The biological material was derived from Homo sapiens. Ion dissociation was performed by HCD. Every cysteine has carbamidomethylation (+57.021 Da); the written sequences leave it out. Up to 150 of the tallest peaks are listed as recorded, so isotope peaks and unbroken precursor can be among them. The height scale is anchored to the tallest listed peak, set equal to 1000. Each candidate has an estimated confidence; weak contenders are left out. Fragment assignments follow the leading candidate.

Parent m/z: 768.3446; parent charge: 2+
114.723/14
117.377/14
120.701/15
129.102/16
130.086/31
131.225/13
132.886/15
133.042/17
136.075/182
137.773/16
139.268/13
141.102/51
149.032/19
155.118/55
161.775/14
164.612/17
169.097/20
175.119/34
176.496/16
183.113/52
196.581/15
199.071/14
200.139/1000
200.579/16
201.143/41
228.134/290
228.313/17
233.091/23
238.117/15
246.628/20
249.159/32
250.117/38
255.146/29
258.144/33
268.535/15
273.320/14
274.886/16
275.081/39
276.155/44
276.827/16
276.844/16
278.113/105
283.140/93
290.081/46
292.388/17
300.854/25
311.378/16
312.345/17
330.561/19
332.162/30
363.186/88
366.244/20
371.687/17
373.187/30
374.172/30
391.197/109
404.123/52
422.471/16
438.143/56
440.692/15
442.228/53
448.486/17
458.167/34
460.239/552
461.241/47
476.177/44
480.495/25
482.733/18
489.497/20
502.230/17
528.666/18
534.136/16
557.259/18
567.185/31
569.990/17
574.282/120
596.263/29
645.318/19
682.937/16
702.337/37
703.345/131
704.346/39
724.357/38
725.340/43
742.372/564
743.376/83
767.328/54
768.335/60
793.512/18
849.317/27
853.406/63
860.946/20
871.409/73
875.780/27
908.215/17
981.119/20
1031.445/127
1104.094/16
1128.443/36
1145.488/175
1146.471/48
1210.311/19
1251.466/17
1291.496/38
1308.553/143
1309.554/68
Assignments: 276.16 is y2, 363.19 is y3, 460.24 is y4, 574.28 is y5, 645.32 is y6, 742.37 is y7, 371.69 is y7^2, 871.41 is y8, 1031.45 is y9, 1145.49 is y10, 1308.55 is y11, 228.13 is b2, 391.20 is b3, 129.10 is y1-H2O, 130.09 is y1-NH3, 258.14 is y2-H2O, 442.23 is y4-H2O, 557.26 is y5-NH3, 724.36 is y7-H2O, 725.34 is y7-NH3, 853.41 is y8-H2O, 373.19 is b3-H2O, 374.17 is b3-NH3, 200.14 is a2, 141.10 is PA-CO internal, 169.10 is PA internal, 250.12 is YN-CO internal, 275.08 is NC internal, 278.11 is YN internal, 283.14 is PAN internal, 290.08 is CE internal, 404.12 is NCE internal, 438.14 is YNC internal, 458.17 is CEPA internal, 567.19 is YNCE internal, 596.26 is PANPSE internal, 133.04 is immonium C(cam), 136.08 is immonium Y, 201.14 is a2 13C, 461.24 is y4 13C, 743.38 is y7 13C, 1309.55 is y11 13C
ID: NIYNCEPANPSEK
How sure: secure, 99%
Calculated mass: 1534.6722 Da | Mass error: +1.6 ppm | Bond coverage: 10 of 12 | Measured neutral mass: 1534.675 Da